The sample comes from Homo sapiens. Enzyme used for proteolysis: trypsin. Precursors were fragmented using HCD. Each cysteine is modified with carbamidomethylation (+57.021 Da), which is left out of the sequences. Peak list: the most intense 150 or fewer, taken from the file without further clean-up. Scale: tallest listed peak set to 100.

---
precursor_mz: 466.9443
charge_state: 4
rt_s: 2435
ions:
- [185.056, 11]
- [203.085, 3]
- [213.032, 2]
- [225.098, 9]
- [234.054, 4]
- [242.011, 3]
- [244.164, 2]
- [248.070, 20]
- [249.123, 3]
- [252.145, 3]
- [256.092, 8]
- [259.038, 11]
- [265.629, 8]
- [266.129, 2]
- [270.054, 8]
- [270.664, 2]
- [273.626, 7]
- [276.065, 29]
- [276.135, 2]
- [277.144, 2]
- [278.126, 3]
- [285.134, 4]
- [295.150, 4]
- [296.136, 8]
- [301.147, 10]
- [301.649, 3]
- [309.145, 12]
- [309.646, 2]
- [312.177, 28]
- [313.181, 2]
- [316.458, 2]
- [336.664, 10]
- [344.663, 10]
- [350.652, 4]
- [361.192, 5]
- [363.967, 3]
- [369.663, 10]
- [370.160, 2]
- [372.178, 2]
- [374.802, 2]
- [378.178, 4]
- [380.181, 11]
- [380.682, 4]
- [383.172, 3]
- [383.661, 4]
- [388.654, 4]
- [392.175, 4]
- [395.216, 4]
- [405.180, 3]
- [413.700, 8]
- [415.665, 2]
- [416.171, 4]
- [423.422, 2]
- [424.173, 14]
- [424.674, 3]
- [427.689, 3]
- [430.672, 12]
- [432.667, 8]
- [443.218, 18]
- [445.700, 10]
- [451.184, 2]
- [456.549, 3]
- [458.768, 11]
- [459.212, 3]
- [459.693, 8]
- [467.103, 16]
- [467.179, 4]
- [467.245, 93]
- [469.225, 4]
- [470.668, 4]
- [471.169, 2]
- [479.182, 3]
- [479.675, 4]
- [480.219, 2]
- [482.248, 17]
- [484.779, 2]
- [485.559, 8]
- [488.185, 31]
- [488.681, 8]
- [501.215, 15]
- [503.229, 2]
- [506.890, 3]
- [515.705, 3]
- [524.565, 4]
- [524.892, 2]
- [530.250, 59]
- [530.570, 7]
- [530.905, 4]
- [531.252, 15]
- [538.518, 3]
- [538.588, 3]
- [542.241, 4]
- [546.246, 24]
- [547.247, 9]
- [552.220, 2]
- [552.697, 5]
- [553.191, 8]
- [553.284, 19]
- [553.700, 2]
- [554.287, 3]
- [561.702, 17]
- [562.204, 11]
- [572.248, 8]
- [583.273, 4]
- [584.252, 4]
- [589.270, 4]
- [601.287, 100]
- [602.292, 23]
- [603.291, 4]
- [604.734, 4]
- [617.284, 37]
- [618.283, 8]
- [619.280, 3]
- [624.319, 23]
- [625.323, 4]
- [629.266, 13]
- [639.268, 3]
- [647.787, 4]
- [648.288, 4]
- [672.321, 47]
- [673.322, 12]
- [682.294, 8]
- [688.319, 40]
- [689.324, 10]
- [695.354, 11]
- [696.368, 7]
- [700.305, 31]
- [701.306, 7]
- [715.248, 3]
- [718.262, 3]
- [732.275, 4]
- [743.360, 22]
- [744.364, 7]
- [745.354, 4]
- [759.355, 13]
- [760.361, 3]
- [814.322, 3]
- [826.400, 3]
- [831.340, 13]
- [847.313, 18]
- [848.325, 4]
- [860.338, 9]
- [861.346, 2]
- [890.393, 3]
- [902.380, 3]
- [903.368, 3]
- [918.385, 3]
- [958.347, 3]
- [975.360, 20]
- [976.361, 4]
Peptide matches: {"DCASHFEQM[Oxidation]AAASMHR": "75%", "DCASHFEQMAAASM[Oxidation]HR": "25%"}
The doubt is over which residue is modified.
Peak identities (top candidate):
mz,ion
601.287,y5
530.250,y4
672.321,y6
488.185,b8++
276.065,b2
312.177,y2
602.292,y5 isotope
743.360,y7
975.360,b8
248.070,a2
443.218,y3
561.702,b9++
501.215,y9-NH3++
531.252,y4 isotope
673.322,y6 isotope
562.204,b9++ isotope
336.664,y6++
301.147,y5++
445.700,y8++
225.098,internal-SH
296.136,internal-ASH
265.629,y4++
413.700,y8-CH4SO++
530.570,y14+++
744.364,y7 isotope
552.697,b9-H2O++
976.361,b8 isotope
647.787,y11++
648.288,y11++ isotope
603.291,y5 2nd isotope
530.905,y14+++ isotope
583.273,y5-H2O
295.150,y2-NH3
285.134,internal-HF
479.675,b8-NH3++
890.393,y8
506.890,y13+++
718.262,b6
278.126,internal-ASH-H2O
826.400,y8-CH4SO
301.649,y5++ isotope
639.268,y11-NH3++
479.182,b8-H2O++
383.172,y10+++
313.181,y2 isotope
266.129,y4++ isotope